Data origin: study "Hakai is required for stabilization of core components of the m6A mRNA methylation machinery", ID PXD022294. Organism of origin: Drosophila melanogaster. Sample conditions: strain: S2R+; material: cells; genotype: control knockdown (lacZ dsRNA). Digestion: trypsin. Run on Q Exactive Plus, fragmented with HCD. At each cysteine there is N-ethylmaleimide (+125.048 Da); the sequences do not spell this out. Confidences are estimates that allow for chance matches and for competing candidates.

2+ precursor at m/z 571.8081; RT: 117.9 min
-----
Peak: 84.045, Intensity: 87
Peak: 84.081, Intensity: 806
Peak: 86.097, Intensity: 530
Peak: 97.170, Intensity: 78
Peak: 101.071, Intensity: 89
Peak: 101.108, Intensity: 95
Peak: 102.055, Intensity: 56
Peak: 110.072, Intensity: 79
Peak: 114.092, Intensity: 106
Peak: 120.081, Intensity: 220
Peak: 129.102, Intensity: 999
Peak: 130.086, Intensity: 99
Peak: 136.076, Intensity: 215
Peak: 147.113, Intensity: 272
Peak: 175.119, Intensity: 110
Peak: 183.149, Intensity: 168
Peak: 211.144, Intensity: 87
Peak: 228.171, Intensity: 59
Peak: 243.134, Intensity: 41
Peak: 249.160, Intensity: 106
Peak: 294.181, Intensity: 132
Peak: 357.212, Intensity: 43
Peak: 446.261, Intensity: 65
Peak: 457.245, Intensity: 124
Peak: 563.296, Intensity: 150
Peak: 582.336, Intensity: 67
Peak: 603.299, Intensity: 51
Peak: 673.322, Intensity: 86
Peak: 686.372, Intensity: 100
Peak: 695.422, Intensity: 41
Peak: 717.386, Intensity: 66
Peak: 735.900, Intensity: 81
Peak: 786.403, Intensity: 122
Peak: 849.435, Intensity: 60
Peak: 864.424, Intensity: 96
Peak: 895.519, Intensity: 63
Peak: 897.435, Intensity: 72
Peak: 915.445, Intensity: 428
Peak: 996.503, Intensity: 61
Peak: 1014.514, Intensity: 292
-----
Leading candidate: KVELTDYFK - 0.99
PTMs: none
Molecular formula: C54H83N11O16
Share of listed intensity explained: 81%
Protein's organism: Drosophila melanogaster
Order not shown by the fragments: T5-D6
Fragment assignments:
- E-H2O immonium, 84.045
- K-NH3 immonium, 84.081
- L/I immonium, 86.097
- a1, 101.108
- E immonium, 102.055
- F immonium, 120.081
- y1-H2O, 129.102
- y1-NH3, 130.086
- Y immonium, 136.076
- y1, 147.113
- b2-NH3, 211.144
- b2, 228.171
- EL internal, 243.134
- y2, 294.181
- b3, 357.212
- y3, 457.245
- precursor-NH3²⁺, 563.296
- y5, 673.322
- b6, 686.372
- y6, 786.403
- b7, 849.435
- y7-H2O, 897.435
- y7, 915.445
- b8, 996.503
- y8, 1014.514